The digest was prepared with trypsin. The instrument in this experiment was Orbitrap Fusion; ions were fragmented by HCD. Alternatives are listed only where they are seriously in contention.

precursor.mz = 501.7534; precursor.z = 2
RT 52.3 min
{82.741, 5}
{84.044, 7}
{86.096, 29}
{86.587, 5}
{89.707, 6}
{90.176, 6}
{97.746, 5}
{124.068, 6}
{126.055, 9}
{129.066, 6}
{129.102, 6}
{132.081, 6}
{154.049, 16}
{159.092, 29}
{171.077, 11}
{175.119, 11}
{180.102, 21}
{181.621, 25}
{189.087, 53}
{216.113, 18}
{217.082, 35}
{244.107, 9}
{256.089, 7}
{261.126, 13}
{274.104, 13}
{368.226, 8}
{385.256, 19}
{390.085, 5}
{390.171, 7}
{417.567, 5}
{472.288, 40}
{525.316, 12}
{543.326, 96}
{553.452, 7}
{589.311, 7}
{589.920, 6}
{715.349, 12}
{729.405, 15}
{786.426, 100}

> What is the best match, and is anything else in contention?
SEGWASPLR - near certain

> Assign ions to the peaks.
175.119 is y1, 385.256 is y3, 472.288 is y4, 543.326 is y5, 729.405 is y6, 786.426 is y7, 217.082 is b2, 274.104 is b3, 368.226 is y3-NH3, 525.316 is y5-H2O, 189.087 is a2, 216.113 is internal GW-CO, 244.107 is internal GW, 84.044 is immonium E-H2O, 86.096 is immonium L/I, 159.092 is immonium W

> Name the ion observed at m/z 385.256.
The peak at m/z 385.256 is assigned to y3, which represents the last 3 residues (PLR), charge 1+.

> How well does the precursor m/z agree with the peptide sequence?
Theoretical m/z = 501.7538, thus error = -0.8 ppm.